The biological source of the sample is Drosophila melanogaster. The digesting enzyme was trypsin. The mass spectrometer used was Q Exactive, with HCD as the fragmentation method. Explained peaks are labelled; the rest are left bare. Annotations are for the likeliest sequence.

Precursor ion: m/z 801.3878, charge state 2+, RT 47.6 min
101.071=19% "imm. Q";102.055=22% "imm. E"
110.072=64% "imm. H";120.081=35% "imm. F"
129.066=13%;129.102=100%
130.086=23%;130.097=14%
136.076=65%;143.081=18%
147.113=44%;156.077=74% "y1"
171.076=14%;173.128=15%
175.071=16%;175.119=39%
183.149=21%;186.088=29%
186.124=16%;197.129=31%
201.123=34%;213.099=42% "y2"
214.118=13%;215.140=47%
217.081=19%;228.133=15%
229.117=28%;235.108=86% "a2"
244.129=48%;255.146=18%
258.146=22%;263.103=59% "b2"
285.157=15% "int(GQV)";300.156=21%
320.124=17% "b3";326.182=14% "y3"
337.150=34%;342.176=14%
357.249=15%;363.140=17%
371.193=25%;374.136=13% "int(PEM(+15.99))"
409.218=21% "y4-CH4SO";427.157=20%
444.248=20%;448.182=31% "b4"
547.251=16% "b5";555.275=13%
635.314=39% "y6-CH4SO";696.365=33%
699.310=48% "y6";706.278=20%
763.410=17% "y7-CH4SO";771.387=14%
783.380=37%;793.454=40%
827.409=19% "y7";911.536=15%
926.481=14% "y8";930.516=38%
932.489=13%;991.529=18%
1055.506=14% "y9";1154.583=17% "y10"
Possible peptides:
* DFGQVEVKPEM(+15.99)IGH - 0.95
Calculated mass: 1600.7555 Da
Precursor mass error: +3.4 ppm
Share of listed intensity explained: 39%
From protein: 40S ribosomal protein S15 (RpS15, Q7JZW2)
Position in protein: 104-117
Taxon: Drosophila melanogaster
Peptide ends: one end was not made by the enzyme
Order taken from the database: D1-F2, P9-M11